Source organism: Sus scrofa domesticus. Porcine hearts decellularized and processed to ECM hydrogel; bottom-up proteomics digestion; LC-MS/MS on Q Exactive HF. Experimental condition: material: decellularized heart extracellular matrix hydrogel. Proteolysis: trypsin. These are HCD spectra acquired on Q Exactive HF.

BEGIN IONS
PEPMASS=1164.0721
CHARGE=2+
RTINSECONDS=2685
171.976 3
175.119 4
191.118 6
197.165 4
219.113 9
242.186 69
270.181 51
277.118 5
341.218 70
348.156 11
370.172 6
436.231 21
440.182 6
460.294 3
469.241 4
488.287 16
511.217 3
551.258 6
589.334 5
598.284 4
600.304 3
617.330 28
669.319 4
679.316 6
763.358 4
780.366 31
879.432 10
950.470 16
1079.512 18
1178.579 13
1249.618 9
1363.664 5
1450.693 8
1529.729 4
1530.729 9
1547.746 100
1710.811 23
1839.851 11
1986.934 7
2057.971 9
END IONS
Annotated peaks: y1+ (175.119); y3+ (436.231); y4+ (551.258); y5+ (679.316); y6+ (780.366); y7+ (879.432); y8+ (950.470); y9+ (1079.512); y10+ (1178.579); y11+ (1249.618); y12+ (1363.664); y13+ (1450.693); y15+ (1710.811); y16+ (1839.851); y17+ (1986.934); y18+ (2057.971); b2+ (270.181); b3+ (341.218); b4+ (488.287); b5+ (617.330); y14-H2O+ (1529.729); a2+ (242.186); a4+ (460.294); a5+ (589.334); int. AF-CO (191.118); int. AF (219.113); int. FE (277.118); int. AFE (348.156); int. PSNA (370.172); int. FEY (440.182); int. PSNAV (469.241); int. AFEY (511.217); int. PSNAVE (598.284)
Best hit: (cam)-LVAFEYPSNAVEAVTQDNFR (0.70)